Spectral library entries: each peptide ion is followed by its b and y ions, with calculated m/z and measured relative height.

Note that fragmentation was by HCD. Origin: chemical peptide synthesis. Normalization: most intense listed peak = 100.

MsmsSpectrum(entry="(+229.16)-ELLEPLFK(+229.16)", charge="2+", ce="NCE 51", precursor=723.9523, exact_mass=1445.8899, peak_list=[(359.213, 100, "b1"), (376.276, 15, "y1"), (472.297, 44, "b2"), (523.344, 10, "y2"), (585.381, 12, "b3"), (636.428, 2, "y3"), (714.424, 5, "b4"), (733.481, 4, "y4"), (811.476, 1, "b5")])

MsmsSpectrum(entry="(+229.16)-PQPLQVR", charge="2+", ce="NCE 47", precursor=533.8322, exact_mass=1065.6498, peak_list=[(175.119, 54, "y1"), (274.187, 9, "y2"), (327.223, 2, "b1"), (402.246, 6, "y3"), (455.282, 100, "b2"), (515.330, 3, "y4"), (552.334, 8, "b3"), (612.383, 21, "y5"), (665.418, 18, "b4"), (740.441, 3, "y6"), (793.477, 9, "b5")])

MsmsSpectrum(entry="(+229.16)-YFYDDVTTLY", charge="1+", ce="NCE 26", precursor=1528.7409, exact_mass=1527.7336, peak_list=[(393.234, 25, "b1"), (540.302, 21, "b2"), (703.365, 16, "b3"), (818.392, 64, "b4"), (933.419, 100, "b5"), (1032.488, 63, "b6"), (1133.535, 39, "b7"), (1234.583, 29, "b8"), (1347.667, 19, "b9")])

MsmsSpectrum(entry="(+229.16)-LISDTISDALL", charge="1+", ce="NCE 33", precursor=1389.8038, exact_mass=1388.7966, peak_list=[(343.254, 83, "b1"), (456.338, 100, "b2"), (543.370, 13, "b3"), (658.397, 70, "b4"), (759.445, 48, "b5"), (872.529, 34, "b6"), (959.561, 16, "b7"), (1047.557, 5, "y10"), (1074.588, 72, "b8"), (1145.625, 68, "b9"), (1258.709, 36, "b10")])

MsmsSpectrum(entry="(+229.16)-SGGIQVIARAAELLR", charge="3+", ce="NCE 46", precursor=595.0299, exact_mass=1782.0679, peak_list=[(175.119, 100, "y1"), (288.203, 6, "y2"), (317.202, 7, "b1"), (374.224, 4, "b2"), (401.287, 16, "y3"), (414.756, 1, "y7(2+)"), (431.245, 42, "b3"), (450.275, 1, "y8(2+)"), (506.817, 1, "y9(2+)"), (530.330, 3, "y4"), (544.329, 30, "b4"), (556.343, 5, "b9(2+)"), (591.861, 2, "b10(2+)"), (601.367, 5, "y5"), (620.380, 1, "y11(2+)"), (627.380, 4, "b11(2+)"), (672.404, 38, "y6"), (691.901, 22, "b12(2+)"), (733.944, 2, "y14(2+)"), (748.443, 3, "b13(2+)"), (771.456, 10, "b6"), (804.985, 2, "b14(2+)"), (884.540, 3, "b7"), (955.577, 1, "b8")])

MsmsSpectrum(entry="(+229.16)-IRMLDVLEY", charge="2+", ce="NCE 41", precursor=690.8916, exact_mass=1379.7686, peak_list=[(182.081, 8, "y1"), (343.254, 2, "b1"), (372.244, 2, "b4(2+)"), (429.757, 100, "b5(2+)"), (479.291, 10, "b6(2+)"), (499.355, 2, "b2"), (535.833, 6, "b7(2+)"), (600.355, 4, "b8(2+)"), (630.396, 1, "b3"), (743.480, 2, "b4"), (858.507, 51, "b5"), (957.575, 11, "b6"), (1070.659, 3, "b7"), (1199.702, 1, "b8")])

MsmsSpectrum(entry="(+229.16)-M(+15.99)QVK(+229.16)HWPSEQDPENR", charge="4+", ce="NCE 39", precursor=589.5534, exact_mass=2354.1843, peak_list=[(175.119, 9, "y1"), (258.132, 6, "y4(2+)"), (289.162, 18, "y2"), (366.888, 9, "b5(3+)"), (377.206, 2, "b1"), (418.204, 3, "y3"), (428.914, 4, "b6(3+)"), (461.265, 3, "b7(3+)"), (481.299, 25, "b4(2+)"), (490.276, 2, "b8(3+)"), (505.264, 3, "b2"), (515.257, 100, "y4"), (536.239, 7, "y9(2+)"), (549.828, 46, "b5(2+)"), (604.333, 1, "b3"), (614.319, 2, "b11(3+)"), (630.284, 6, "y5"), (642.868, 6, "b6(2+)"), (758.343, 6, "y6"), (887.385, 6, "y7"), (974.417, 9, "y8"), (1071.470, 15, "y9")])

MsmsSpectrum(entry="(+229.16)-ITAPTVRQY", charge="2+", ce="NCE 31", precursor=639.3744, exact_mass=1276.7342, peak_list=[(182.081, 2, "y1"), (310.140, 6, "y2"), (343.254, 44, "b1"), (444.302, 20, "b2"), (466.241, 4, "y3"), (484.808, 64, "b7(2+)"), (515.339, 44, "b3"), (548.837, 22, "b8(2+)"), (565.309, 6, "y4"), (612.392, 2, "b4"), (666.357, 2, "y5"), (713.440, 35, "b5"), (763.410, 38, "y6"), (812.508, 26, "b6"), (834.447, 24, "y7"), (935.495, 100, "y8"), (968.609, 1, "b7")])

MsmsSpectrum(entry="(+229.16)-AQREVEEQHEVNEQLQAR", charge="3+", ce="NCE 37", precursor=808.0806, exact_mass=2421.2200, peak_list=[(175.119, 38, "y1"), (246.156, 10, "y2"), (293.187, 5, "b3(2+)"), (301.207, 10, "b1"), (357.708, 10, "b4(2+)"), (374.215, 14, "y3"), (429.266, 5, "b2"), (471.764, 24, "b6(2+)"), (487.299, 14, "y4"), (536.285, 33, "b7(2+)"), (600.315, 67, "b8(2+)"), (612.310, 24, "y10(2+)"), (615.357, 33, "y5"), (668.844, 71, "b9(2+)"), (733.365, 100, "b10(2+)"), (744.400, 24, "y6"), (782.899, 19, "b11(2+)"), (839.921, 24, "b12(2+)"), (858.443, 57, "y7"), (904.442, 19, "b13(2+)"), (942.521, 10, "b6"), (957.511, 76, "y8"), (968.472, 19, "b14(2+)"), (1071.563, 24, "b7"), (1086.554, 57, "y9"), (1089.043, 5, "b16(2+)"), (1124.561, 14, "b17(2+)"), (1199.622, 24, "b8"), (1223.613, 19, "y10"), (1351.671, 5, "y11")])

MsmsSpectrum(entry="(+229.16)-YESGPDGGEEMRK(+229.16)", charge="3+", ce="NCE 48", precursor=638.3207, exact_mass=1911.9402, peak_list=[(266.692, 4, "y2(2+)"), (332.212, 31, "y3(2+)"), (376.276, 100, "y1"), (393.234, 66, "b1"), (396.734, 8, "y4(2+)"), (489.766, 2, "y6(2+)"), (518.276, 31, "y7(2+)"), (522.276, 57, "b2"), (532.377, 3, "y2"), (609.308, 30, "b3"), (652.827, 2, "y10(2+)"), (663.417, 6, "y3"), (666.330, 47, "b4"), (696.343, 3, "y11(2+)"), (792.460, 3, "y4"), (878.409, 30, "b6"), (935.431, 5, "b7"), (992.452, 5, "b8"), (1121.495, 2, "b9"), (1150.572, 3, "y8"), (1250.537, 1, "b10")])

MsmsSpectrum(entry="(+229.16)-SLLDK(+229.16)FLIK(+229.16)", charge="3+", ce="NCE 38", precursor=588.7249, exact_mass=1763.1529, peak_list=[(317.202, 18, "b1"), (376.276, 46, "y1"), (430.286, 15, "b2"), (489.360, 26, "y2"), (508.331, 16, "b5(2+)"), (543.370, 11, "b3"), (553.889, 100, "y5(2+)"), (581.865, 26, "b6(2+)"), (602.444, 16, "y3"), (611.402, 11, "y6(2+)"), (638.407, 34, "b7(2+)"), (658.397, 66, "b4"), (667.944, 16, "y7(2+)"), (694.950, 26, "b8(2+)"), (724.486, 11, "y8(2+)"), (749.512, 15, "y4")])

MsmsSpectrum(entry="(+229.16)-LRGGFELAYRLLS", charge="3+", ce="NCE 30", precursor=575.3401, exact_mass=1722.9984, peak_list=[(106.050, 10, "y1"), (219.134, 10, "y2"), (250.181, 10, "b2(2+)"), (307.203, 7, "b4(2+)"), (445.258, 100, "b6(2+)"), (488.319, 11, "y4"), (501.800, 41, "b7(2+)"), (537.319, 70, "b8(2+)"), (556.311, 25, "y9(2+)"), (618.851, 20, "b9(2+)"), (651.382, 34, "y5"), (722.420, 57, "y6"), (835.504, 41, "y7"), (889.509, 7, "b6"), (964.546, 11, "y8")])